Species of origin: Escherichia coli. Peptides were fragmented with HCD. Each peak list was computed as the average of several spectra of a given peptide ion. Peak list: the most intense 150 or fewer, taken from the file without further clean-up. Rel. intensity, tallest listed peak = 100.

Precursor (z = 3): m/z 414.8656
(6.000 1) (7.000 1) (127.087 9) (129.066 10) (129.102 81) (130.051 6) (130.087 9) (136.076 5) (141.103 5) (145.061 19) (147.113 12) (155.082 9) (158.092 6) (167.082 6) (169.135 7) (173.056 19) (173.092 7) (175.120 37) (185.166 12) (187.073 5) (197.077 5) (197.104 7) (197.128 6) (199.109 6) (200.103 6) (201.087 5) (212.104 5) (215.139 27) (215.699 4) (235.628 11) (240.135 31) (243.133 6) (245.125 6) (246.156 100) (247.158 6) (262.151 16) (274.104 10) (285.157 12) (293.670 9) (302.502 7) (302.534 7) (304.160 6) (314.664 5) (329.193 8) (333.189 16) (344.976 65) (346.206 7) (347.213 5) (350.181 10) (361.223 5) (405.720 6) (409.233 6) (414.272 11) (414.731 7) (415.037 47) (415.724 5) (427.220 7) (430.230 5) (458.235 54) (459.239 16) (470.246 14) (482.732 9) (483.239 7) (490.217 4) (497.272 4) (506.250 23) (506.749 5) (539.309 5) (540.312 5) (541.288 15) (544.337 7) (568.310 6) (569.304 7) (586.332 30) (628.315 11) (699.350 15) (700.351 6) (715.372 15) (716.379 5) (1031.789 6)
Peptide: DGAEK(carb)ASAHASR
Match confidence: very strong, 98%
Molecular formula: C48H79N19O20
Explained intensity: 20%
Cleavages seen: 8 of 11
Protein: Tryptophan--tRNA ligase (trpS, P00954)
Taxon: Escherichia coli
Order not fixed by the main ion series: D1-G2, A3-K5
Identified fragments:
| m/z | ion |
|---|---|
| 175.120 | y1 |
| 262.151 | y2 |
| 333.189 | y3 |
| 470.246 | y4 |
| 235.628 | y4++ |
| 541.288 | y5 |
| 628.315 | y6 |
| 314.664 | y6++ |
| 699.350 | y7 |
| 350.181 | y7++ |
| 173.056 | b2 |
| 158.092 | y1-NH3 |
| 245.125 | y2-NH3 |
| 427.220 | y8-NH3++ |
| 145.061 | a2 |
| 700.351 | y7 13C |